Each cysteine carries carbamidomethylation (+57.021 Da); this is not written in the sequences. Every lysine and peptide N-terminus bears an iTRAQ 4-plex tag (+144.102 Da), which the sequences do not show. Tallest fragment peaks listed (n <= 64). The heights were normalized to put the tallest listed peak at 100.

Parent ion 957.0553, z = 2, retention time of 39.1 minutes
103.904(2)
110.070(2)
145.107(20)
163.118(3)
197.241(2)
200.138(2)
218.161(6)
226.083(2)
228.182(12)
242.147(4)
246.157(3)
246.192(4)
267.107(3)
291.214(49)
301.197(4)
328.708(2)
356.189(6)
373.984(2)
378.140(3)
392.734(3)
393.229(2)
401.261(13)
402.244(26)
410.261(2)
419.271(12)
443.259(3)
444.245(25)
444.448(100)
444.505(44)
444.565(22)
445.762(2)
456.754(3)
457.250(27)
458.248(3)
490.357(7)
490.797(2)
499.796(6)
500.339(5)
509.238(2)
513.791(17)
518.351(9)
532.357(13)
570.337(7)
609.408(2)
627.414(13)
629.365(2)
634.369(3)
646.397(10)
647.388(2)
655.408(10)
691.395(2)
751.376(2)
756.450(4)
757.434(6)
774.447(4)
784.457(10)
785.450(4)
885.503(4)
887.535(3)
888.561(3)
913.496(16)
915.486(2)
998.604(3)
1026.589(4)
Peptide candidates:
1. TKHEEILQNLQK (very strong, 99%)
Mods: only the fixed ones | Molecular formula: C76[13C]9H145N22[15N]3O24 | Share of listed intensity explained: 51% | Bond coverage: 11 of 11 | Protein: CAP-Gly domain-containing linker protein 1 (CLIP1, P30622) | Position in protein: 1038-1049 | Species: Homo sapiens | Residues whose order the peaks leave open: none
Annotation: 110.070 = imm H; 145.107 = cleaved tag; 218.161 = a1; 242.147 = int LQ; 246.157 = b1; 267.107 = int HE; 291.214 = y1; 356.189 = int LQN; 401.261 = y2-H2O; 402.244 = y2-NH3; 410.261 = int KH; 419.271 = y2; 490.357 = a2; 500.339 = b2-H2O; 509.238 = int HEEI; 513.791 = b6++; 518.351 = b2; 532.357 = y3; 570.337 = b7++; 627.414 = a3; 629.365 = y4-NH3; 634.369 = b8++; 646.397 = y4; 655.408 = b3; 691.395 = b9++; 756.450 = a4; 757.434 = y5-NH3; 774.447 = y5; 784.457 = b4; 785.450 = b4 M+1; 885.503 = a5; 887.535 = y6; 913.496 = b5; 1026.589 = b6

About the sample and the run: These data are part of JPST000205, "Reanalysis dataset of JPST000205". Sample organism: Homo sapiens. Experimental condition: strain: HCT116; material: cells; health: colorectal cancer; itraq mix: metastatic clone (116, 117) vs non-metastatic parent clone (114, 115). Digestion was done with trypsin. Measured on LTQ Orbitrap Velos.